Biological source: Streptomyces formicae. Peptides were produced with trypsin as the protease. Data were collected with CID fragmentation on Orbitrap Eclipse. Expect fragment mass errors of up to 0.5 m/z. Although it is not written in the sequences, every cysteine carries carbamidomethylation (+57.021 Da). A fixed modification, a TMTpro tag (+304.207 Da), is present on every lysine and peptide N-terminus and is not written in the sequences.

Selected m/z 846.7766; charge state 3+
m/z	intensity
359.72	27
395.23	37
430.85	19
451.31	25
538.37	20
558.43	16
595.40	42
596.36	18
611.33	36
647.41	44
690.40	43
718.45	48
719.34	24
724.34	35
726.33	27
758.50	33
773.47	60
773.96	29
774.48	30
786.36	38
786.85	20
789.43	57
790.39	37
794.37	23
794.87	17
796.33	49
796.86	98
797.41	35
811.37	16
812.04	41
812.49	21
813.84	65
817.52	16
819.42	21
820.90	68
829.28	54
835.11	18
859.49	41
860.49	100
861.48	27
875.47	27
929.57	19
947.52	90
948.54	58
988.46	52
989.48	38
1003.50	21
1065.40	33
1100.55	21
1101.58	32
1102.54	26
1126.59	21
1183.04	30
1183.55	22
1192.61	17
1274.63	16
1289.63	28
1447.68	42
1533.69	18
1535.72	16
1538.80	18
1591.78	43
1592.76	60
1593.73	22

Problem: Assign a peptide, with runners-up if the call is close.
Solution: ALSAAAASPDDYLETYGHLLR (prob. 0.99)

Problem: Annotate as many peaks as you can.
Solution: 538.37: y(4), 595.40: y(5), 758.50: y(6), 859.49: y(7), 988.46: y(8), 1101.58: y(9), 690.40: y(11)++, 1591.78: y(13), 796.86: y(13)++, 875.47: y(15)++, 647.41: b(4), 718.45: b(5), 359.72: b(5)++, 789.43: b(6), 860.49: b(7), 947.52: b(8), 1274.63: b(11), 1183.04: b(20)++, 558.43: b(3)-H2O, 929.57: b(8)-H2O, 596.36: y(5) 13C, 790.39: b(6) 13C, 861.48: b(7) 13C, 948.54: b(8) 13C, 989.48: y(8) 13C, 1102.54: y(9) 13C